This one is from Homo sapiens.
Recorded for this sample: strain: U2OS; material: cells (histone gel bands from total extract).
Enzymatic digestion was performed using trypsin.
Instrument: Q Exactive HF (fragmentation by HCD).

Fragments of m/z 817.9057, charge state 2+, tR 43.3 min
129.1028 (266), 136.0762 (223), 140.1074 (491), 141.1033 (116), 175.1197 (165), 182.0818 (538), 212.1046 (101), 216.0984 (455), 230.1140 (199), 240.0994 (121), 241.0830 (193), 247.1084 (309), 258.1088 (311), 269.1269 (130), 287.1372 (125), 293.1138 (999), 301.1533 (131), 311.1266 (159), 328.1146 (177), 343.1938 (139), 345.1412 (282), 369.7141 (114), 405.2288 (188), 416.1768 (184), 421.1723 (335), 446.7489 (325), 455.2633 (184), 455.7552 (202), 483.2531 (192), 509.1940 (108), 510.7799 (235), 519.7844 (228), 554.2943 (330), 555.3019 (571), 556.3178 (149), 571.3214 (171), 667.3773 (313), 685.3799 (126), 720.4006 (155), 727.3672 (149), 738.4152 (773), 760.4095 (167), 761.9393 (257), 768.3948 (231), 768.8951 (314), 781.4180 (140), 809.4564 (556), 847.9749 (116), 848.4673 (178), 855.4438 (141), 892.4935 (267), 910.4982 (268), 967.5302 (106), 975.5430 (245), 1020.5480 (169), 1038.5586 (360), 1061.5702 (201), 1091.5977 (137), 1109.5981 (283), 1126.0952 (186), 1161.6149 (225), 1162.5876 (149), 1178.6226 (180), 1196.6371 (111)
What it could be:
* APSGGK[Propionyl]K[Propionyl]ATQASQEY [0.35]
Matched peaks: 182.08 y1, 311.13 y2, 554.29 b6, 738.42 b7, 369.71 b7²⁺, 809.46 b8, 405.23 b8²⁺, 910.50 b9, 455.76 b9²⁺, 1038.56 b10, 519.78 b10²⁺, 1109.60 b11, 555.30 b11²⁺, 1196.64 b12, 727.37 b14²⁺, 293.11 y2-H2O, 421.17 y3-H2O, 509.19 y4-NH3, 720.40 b7-H2O, 892.49 b9-H2O, 446.75 b9-H2O²⁺, 1020.55 b10-H2O, 510.78 b10-H2O²⁺, 1091.60 b11-H2O, 1178.62 b12-H2O, 141.10 a2, 212.10 TQ-H2O internal, 216.10 SQ internal, 230.11 TQ internal, 240.10 QE-H2O internal, 258.11 QE internal, 269.13 QAS-H2O internal, 287.14 QAS internal, 301.15 ATQ internal, 345.14 SQE internal, 416.18 ASQE internal, 667.38 PSGGK[Propionyl]K[Propionyl] internal, 136.08 immonium Y